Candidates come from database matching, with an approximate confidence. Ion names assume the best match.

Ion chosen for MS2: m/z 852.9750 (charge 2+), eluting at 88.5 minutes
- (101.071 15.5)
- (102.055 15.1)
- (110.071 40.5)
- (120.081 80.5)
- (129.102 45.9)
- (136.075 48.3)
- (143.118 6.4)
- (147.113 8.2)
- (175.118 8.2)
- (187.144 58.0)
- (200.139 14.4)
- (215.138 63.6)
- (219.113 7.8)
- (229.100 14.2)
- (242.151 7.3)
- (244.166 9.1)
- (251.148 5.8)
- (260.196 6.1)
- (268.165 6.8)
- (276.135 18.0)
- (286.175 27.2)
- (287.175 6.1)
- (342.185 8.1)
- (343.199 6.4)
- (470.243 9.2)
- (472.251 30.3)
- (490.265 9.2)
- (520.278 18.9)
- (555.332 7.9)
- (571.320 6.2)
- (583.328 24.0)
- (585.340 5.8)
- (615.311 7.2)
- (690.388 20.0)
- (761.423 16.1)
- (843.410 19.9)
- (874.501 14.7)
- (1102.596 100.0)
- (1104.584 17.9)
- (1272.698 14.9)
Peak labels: y1 at 147.11 | y2 at 260.20 | y4 at 520.28 | y6 at 690.39 | y7 at 761.42 | y8 at 874.50 | y10 at 1102.60 | y12 at 1272.70 | b2 at 215.14 | b3 at 286.18 | b5 at 490.27 | y1-H2O at 129.10 | b3-H2O at 268.17 | b5-H2O at 472.25 | b6-H2O at 585.34 | a2 at 187.14 | internal AF at 219.11 | internal PM at 229.10 | internal LAG at 242.15 | internal AFG at 276.14 | internal IPM at 342.19 | internal PMLAG at 470.24 | internal PMLAGI at 583.33 | immonium E at 102.06 | immonium F at 120.08
Best candidate: TLAFGIPMLAGIMELK
Estimated confidence: 0.99
Formula: C79H133N17O20S2; Matched intensity: 74%; Protein: ATP-dependent RNA helicase (cg9143, Q6NQY9); Location: 267-282; Protein's organism: Drosophila melanogaster; Order taken from the database: T1-L2, P7-M8, G11-I12, M13-E14

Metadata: The sample comes from Drosophila melanogaster. The digesting enzyme was trypsin. Fragmentation was carried out by HCD, with Q Exactive HF as the instrument.